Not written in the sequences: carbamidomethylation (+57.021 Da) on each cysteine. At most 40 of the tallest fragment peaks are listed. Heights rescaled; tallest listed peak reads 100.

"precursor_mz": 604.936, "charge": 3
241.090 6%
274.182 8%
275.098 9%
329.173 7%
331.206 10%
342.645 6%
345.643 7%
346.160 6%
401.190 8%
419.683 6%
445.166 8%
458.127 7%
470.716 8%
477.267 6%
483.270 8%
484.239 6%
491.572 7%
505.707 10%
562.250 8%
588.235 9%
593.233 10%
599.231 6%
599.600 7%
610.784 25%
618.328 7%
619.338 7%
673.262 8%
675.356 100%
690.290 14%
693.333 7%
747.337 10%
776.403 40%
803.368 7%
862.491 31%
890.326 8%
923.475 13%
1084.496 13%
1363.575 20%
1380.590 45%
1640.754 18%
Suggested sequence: GDFLCHCFTGWTGVR (prob. 0.99)
Chemical formula: C80H113N23O22S2
Share of listed intensity explained: 62%
Cleavages seen: 10 of 14
Annotation: 274.18 y2 | 331.21 y3 | 618.33 y5 | 675.36 y6 | 776.40 y7 | 923.48 y8 | 610.78 y10^2+ | 1380.59 y11 | 747.34 y12^2+ | 1640.75 y13 | 593.23 b5 | 890.33 b7 | 329.17 y6-H2O^2+ | 1363.58 y11-NH3 | 445.17 HCF internal | 458.13 CHC internal

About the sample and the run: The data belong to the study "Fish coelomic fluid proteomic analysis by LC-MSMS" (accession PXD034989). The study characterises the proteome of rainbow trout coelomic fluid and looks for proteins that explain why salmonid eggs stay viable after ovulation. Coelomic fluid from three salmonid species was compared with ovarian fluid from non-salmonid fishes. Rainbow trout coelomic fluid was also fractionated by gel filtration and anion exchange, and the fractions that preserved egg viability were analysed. Protein cleavage by trypsin. Analysis was carried out on timsTOF Pro.